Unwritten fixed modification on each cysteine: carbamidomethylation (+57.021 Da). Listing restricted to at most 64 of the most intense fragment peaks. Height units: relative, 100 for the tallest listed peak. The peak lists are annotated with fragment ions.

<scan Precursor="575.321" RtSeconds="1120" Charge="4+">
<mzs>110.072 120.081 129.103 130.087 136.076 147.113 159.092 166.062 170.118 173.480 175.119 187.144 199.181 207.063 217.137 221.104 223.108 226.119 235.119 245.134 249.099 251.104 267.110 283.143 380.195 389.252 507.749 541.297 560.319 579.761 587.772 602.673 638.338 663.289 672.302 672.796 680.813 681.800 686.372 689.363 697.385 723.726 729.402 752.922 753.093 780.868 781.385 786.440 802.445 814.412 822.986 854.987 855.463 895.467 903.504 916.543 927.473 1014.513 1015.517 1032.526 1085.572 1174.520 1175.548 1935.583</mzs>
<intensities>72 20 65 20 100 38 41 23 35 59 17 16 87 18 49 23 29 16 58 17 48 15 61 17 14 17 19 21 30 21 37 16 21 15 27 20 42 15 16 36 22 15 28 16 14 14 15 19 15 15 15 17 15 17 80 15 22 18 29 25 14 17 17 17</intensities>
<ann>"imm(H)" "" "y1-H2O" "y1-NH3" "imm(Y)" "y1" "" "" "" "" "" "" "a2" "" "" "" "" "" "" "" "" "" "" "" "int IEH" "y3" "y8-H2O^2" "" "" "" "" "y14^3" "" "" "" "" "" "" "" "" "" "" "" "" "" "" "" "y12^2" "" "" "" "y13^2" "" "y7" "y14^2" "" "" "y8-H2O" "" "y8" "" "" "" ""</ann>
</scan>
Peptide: LIEHPHVLK[hydroxyisobutyryl]LHDVYENKK
Match probability: 30%
Next best: something else, probability 70%
Neutral mass: 2297.255 Da

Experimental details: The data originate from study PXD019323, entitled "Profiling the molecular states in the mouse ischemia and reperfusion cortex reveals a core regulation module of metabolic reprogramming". The biological source of the sample is Mus musculus. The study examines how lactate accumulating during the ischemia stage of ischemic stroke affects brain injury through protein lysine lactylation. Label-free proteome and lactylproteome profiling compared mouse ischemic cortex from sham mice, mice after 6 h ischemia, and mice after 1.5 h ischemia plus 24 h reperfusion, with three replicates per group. Digest: trypsin. Acquisition: HCD on Q Exactive Plus.